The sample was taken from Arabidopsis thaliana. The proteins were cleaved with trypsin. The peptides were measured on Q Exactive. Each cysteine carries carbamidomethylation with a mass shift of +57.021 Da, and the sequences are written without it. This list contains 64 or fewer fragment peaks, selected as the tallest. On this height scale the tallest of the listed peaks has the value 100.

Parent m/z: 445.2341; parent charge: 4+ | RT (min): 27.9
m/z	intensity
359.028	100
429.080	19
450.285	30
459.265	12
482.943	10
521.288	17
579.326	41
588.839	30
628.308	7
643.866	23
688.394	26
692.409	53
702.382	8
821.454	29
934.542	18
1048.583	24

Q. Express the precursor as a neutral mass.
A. Mass (neutral) 1776.907 Da, computed as (m/z − 1.00728) × 4.

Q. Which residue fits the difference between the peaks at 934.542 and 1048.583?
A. A difference of 114.041 is observed; it matches asparagine (N), residue mass 114.043.

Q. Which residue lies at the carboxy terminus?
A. Arginine (R).

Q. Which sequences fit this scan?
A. SEDAAQKNLELEFKR, 99%

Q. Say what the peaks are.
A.
450.285: y(3)
579.326: y(4)
692.409: y(5)
821.454: y(6)
934.542: y(7)
1048.583: y(8)
588.839: y(9)++
688.394: y(11)++
459.265: y(11)+++
482.943: y(12)+++
521.288: y(13)+++
643.866: y(10)-H2O++

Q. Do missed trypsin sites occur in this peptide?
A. Uncut after K7 and K14; total 2.

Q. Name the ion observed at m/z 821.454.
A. At m/z 821.454 the ion is y(6), which denotes the last 6 residues (ELEFKR), charge 1+.